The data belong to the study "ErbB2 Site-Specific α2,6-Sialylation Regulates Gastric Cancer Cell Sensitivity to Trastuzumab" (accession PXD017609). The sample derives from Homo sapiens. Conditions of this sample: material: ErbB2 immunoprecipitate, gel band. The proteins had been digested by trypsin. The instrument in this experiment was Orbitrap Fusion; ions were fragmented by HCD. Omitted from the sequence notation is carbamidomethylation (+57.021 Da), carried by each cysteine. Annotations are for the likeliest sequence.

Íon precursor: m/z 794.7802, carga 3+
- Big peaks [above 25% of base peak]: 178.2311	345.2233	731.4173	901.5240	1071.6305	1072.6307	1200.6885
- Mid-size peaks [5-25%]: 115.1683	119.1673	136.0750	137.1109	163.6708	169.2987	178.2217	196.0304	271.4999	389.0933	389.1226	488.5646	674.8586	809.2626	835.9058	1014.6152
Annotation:
345.2233,y3
731.4173,y6
901.5240,y8
1014.6152,y9
1071.6305,y10
136.0750,immonium Y
Peptide candidates: {"ILHNGAYSLTLQGLGISWLGLR": "low"}
Measured neutral mass: 2381.319 Da